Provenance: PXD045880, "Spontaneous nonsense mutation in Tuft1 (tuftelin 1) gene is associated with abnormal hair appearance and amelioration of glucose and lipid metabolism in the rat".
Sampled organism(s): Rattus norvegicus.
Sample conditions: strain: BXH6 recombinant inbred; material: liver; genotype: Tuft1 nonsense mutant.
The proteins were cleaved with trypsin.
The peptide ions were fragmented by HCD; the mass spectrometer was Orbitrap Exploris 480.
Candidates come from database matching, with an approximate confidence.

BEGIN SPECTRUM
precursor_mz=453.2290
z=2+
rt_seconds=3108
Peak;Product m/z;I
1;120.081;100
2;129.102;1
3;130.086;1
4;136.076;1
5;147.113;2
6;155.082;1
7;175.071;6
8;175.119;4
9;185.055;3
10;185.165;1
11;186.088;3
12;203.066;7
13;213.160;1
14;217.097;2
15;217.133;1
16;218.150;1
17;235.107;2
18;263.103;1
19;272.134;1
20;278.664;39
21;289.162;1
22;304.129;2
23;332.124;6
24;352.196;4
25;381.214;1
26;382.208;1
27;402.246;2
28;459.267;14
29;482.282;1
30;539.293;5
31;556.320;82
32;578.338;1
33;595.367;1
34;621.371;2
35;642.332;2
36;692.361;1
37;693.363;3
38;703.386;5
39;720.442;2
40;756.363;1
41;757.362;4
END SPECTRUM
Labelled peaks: 175.119 -> y1+, 289.162 -> y2+, 402.246 -> y3+, 459.267 -> y4+, 556.320 -> y5+, 278.664 -> y5++, 703.386 -> y6+, 352.196 -> y6++, 203.066 -> b2+, 272.134 -> y2-NH3+, 539.293 -> y5-NH3+, 185.055 -> b2-H2O+, 332.124 -> b3-H2O+, 175.071 -> a2+, 155.082 -> internal PG, 217.097 -> internal SF-H2O, 235.107 -> internal SF, 382.208 -> internal PGLN, 120.081 -> immonium F
Suggested sequence: DSFPGLNR
Chance of being right: 0.99
Runners-up: none close
Mods: none; Chemical formula: C39H60N12O13; Explained intensity: 89%; Protein: Flavin-containing monooxygenase 3 (Fmo3, Q9EQ76); Position in protein: 158-165; Organism: Rattus norvegicus; Measured neutral mass: 904.443 Da; Stretches of unproven order: D1-S2